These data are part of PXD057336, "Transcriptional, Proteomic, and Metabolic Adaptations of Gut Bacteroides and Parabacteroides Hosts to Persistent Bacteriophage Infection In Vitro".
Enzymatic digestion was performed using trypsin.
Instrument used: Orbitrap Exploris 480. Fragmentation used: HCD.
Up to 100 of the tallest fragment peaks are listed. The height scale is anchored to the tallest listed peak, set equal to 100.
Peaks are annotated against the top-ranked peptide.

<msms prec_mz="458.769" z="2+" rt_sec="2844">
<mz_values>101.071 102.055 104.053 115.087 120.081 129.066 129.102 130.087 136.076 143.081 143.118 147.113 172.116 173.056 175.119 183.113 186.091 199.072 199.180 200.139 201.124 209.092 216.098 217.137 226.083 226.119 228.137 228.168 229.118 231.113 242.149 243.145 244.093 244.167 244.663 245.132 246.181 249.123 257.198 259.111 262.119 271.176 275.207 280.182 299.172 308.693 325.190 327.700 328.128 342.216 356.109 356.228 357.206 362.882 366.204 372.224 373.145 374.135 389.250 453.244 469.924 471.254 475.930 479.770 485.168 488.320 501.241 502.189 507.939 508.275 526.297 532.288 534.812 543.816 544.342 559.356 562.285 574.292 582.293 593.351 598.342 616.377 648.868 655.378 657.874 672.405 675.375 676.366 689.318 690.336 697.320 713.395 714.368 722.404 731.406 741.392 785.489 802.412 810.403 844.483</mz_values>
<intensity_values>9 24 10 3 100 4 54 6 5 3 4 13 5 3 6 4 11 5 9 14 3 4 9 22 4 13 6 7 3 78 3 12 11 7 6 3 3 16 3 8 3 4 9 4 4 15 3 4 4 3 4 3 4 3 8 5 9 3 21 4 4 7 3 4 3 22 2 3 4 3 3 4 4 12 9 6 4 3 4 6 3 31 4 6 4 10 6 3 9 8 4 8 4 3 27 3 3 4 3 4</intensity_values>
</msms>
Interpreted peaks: y1 +K 147.113, y2 +V 246.181, y5 +AVQ 544.342, y6 +Q 672.405, y7 +L 785.489, b2 +ML 245.132, y1-H2O 129.102, y1-NH3 130.087, y3-H2O 356.228, y6-NH3 655.378, a2 217.137, imm(Q) 101.071, imm(M) 104.053
Best match: MLQAVQVK (high, 90%)
Modified residues: none | Elemental formula: C40H73N11O11S | Intensity explained: 17% | Stretches of unproven order: A4-Q6
Further peaks fit a co-eluting peptide: EFNEEVKNIDGAVNKK [z=4] - y2 275.207, y3 389.250, y4 488.320, y5 559.356, y6 616.377, y7 731.406, y8 844.483